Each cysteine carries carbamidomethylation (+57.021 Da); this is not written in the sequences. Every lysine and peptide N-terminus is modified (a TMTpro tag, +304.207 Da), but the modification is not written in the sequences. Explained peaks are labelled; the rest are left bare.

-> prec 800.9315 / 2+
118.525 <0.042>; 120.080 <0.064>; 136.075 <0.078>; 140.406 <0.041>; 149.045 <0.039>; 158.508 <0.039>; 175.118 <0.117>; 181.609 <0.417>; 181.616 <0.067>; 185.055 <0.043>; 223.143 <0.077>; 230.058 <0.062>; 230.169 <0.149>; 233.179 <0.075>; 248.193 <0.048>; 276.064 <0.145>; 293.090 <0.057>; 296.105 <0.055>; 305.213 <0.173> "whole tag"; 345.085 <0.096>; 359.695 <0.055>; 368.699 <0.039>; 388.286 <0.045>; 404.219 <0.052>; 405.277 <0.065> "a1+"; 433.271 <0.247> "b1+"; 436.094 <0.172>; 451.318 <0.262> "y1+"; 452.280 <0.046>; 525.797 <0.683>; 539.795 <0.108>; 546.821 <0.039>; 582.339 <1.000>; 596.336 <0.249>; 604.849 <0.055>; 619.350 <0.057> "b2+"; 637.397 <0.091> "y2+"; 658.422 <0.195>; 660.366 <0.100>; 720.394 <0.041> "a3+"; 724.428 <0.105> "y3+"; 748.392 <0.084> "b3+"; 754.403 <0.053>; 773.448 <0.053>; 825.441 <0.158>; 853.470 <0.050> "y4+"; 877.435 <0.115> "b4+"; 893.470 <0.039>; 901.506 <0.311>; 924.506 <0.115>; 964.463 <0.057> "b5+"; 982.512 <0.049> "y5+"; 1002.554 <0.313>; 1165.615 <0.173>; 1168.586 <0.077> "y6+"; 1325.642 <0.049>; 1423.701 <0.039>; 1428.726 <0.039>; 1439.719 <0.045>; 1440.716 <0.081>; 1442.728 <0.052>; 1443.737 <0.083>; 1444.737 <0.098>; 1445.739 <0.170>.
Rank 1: QWEESWK
Estimated probability: 0.99
Competing matches: -
Modified residues: only the fixed ones
Chemical formula: C62[13C]14H111N13[15N]4O20
Calculated mass: 1599.8542 Da
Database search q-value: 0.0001
Source protein: RING finger protein unkempt homolog (UNK, Q9C0B0)
Location: 663-669
Protein's organism: Homo sapiens

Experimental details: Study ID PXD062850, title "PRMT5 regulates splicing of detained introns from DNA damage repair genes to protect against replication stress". Taxonomy: Homo sapiens. The sample: material: Merkel cell carcinoma cells. The digestion used trypsin. MS instrument: Orbitrap Eclipse | fragmentation: HCD.